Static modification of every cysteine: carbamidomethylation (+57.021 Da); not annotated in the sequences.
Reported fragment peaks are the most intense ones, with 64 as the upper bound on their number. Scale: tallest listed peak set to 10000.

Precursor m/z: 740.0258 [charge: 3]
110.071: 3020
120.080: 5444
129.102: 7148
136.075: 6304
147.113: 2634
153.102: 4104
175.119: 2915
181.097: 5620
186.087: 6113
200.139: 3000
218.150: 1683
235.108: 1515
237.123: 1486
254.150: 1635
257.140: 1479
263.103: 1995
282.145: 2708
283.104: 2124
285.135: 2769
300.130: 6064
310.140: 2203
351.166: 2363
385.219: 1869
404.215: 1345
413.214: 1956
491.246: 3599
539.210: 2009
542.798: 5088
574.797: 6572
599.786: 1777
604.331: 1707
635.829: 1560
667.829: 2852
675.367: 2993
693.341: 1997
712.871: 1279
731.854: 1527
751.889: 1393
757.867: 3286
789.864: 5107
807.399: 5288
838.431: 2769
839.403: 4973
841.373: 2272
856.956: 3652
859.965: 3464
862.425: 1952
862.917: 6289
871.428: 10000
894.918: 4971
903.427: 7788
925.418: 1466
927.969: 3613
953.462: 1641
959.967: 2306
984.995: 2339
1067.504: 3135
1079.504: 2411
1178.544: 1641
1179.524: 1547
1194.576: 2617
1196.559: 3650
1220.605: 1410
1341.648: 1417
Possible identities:
1. ANNIQVEDADIRESAAQM[+15.9949]AR, probability 90%
Molecular formula: C88H148N30O35S | Monoisotopic mass: 2217.0444 Da | Precursor mass error: +5.0 ppm | Intensity explained: 41% | Measured neutral mass: 2217.056 Da
Fragment annotation: 175.12 (y1); 574.80 (y10^2); 667.83 (y12^2); 789.86 (y14^2); 839.40 (y15^2); 903.43 (y16^2); 959.97 (y17^2); 186.09 (b2); 300.13 (b3); 413.21 (b4); 542.80 (y10-CH4SO^2); 635.83 (y12-CH4SO^2); 757.87 (y14-CH4SO^2); 807.40 (y15-CH4SO^2); 871.43 (y16-CH4SO^2); 894.92 (y16-NH3^2); 927.97 (y17-CH4SO^2); 283.10 (b3-NH3); 385.22 (a4)

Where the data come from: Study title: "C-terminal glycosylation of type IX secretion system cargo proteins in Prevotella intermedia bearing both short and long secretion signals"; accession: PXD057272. The sample is from Prevotella intermedia ATCC 25611 = DSM 20706. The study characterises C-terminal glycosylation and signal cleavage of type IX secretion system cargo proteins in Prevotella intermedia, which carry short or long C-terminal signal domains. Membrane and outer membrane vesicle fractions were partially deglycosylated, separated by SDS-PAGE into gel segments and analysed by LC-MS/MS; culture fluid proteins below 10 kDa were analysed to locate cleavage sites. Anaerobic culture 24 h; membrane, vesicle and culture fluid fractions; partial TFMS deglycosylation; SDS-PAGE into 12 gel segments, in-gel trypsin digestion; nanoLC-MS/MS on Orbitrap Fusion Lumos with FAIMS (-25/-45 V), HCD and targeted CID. Sample conditions: strain: ATCC 25611; medium: brain-heart infusion and tryptic soy broth with hemin, vitamin K and cysteine; time: 24 h growth. Proteins were cut into peptides with trypsin. For these measurements the instrument was Orbitrap Fusion Lumos.